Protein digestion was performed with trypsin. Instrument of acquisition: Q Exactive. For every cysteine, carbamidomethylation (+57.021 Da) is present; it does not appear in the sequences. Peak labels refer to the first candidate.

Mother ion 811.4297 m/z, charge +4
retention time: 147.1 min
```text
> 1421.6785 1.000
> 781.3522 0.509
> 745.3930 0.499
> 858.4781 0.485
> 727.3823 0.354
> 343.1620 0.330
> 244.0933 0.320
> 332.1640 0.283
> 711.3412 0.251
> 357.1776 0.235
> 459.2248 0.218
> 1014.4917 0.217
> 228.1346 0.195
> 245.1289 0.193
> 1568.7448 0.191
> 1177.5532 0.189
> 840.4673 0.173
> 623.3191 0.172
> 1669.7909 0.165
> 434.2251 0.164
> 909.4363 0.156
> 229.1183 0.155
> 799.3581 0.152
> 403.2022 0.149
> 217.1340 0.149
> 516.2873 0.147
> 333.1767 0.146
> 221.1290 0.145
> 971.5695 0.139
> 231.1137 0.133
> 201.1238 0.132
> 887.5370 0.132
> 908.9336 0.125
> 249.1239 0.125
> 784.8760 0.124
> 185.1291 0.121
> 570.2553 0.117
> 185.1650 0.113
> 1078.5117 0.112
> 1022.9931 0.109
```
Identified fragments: 333.1767: y3, 434.2251: y4, 799.3581: y6, 1014.4917: y8, 1177.5532: y9, 1421.6785: y11, 711.3412: y11^2+, 1568.7448: y12, 784.8760: y12^2+, 1669.7909: y13, 908.9336: y14^2+, 1022.9931: y16^2+, 185.1291: b2, 332.1640: b3, 516.2873: b5, 745.3930: b8, 858.4781: b9, 971.5695: b10, 781.3522: y6-18, 1078.5117: y17-17^2+, 727.3823: b8-18, 840.4673: b9-18, 201.1238: int(DL-28), 217.1340: int(FP-28), 221.1290: int(FT-28), 228.1346: int(VQ), 229.1183: int(DL), 231.1137: int(FT-18), 244.0933: int(QD), 245.1289: int(FP), 249.1239: int(FT), 343.1620: int(VQD), 357.1776: int(QDL), 403.2022: int(AM[+15.9949]LA), 623.3191: int(PFYSK), 909.4363: y14^2+ 13C
Potential peptides: {"IAM[+15.9949]LAATGLIVQDLFTFPFYSKW[+15.9949]YTGEK": "moderate"}
Neutral mass: 3241.690 Da